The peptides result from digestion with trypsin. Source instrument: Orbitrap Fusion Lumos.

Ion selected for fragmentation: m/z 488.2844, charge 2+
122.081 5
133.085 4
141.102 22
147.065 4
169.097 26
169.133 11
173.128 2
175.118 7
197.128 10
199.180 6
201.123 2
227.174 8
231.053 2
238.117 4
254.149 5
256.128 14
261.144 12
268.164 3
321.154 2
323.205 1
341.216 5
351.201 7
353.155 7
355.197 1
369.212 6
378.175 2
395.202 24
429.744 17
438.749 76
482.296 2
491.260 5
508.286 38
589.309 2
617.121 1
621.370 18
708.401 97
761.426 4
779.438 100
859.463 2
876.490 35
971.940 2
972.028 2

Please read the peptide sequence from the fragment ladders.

At charge 2+, a precursor m/z of 488.2844 gives a neutral mass of 974.554 Da.

y ions: C-terminus first, starting mass water plus a proton (19.018):
y1 175.118: +156.100 = R
y3 395.202: +220.084 = a gap that could be G + Y
y4 508.286: +113.084 = L/I
y5 621.370: +113.084 = L/I
y6 708.401: +87.031 = S
y7 779.438: +71.037 = A
y8 876.490: +97.052 = P
Delta (MH+ - last y): 99.07 = V

b ladder (N-terminus first), start = proton (1.007):
b2 197.128: +196.121 = a gap that could be P + V
b3 268.164: +71.036 = A
b4 355.197: +87.033 = S

The steps fix VPASLL[220.084]R, where a mass stands for residues that they leave open. Mass does not tell L from I, so L stands for either.

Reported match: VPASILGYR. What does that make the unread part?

The gap of 220.084 is GY, calculated 220.085.
The whole peptide comes to 974.555 Da, against 974.554 measured.

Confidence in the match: confident, 99%
Identified fragments: y7 at 779.438; y6 at 708.401; y8^2+ at 438.749; y4 at 508.286; y8 at 876.490; int. PA at 169.097; y3 at 395.202; int. PA-28 at 141.102; y5 at 621.370; y8-18^2+ at 429.744; int. PAS at 256.128; a2 at 169.133; b2 at 197.128; int. IL at 227.174; y1 at 175.118; int. PASI at 369.212; int. IL-28 at 199.180; y4-17 at 491.260; int. PAS-18 at 238.117; y7-18 at 761.426; b3 at 268.164; int. PASIL at 482.296; y2-17 at 321.154; y3-17 at 378.175; int. SI-28 at 173.128; int. SI at 201.123; y8-17 at 859.463; b4 at 355.197